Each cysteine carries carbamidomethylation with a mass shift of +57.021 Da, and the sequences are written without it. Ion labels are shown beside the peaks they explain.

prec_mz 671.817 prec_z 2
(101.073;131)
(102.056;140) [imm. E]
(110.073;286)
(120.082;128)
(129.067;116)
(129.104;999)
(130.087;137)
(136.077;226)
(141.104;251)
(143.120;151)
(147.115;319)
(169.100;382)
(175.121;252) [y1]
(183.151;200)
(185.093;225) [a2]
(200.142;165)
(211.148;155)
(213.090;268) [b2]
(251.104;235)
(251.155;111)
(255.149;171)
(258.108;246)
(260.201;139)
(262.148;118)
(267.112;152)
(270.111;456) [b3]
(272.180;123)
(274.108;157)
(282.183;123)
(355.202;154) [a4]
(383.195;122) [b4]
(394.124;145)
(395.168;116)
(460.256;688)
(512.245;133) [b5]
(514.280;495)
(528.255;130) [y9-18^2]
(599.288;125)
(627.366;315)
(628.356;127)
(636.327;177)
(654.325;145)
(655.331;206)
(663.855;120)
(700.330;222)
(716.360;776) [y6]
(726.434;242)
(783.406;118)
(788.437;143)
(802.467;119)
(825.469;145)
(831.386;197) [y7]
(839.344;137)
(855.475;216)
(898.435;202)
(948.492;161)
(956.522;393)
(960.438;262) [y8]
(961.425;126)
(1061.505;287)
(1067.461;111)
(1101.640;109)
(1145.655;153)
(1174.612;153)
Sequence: DPGLEDPCGLNR (confidence 99%)
Molecular formula: C54H87N17O21S
Monoisotopic mass: 1341.5983 Da
Matched intensity: 22%
Bond coverage: 6 of 11
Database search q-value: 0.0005
Protein: Exportin-5 (XPO5, Q9HAV4)
Position in protein: 707-718
Termini: one end was not made by the enzyme

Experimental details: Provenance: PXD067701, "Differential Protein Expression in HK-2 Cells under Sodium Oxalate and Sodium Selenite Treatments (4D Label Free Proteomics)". The material is from Homo sapiens. Conditions of this sample: strain: HK-2; material: cells. Enzyme used for proteolysis: trypsin. These are HCD spectra acquired on Q Exactive.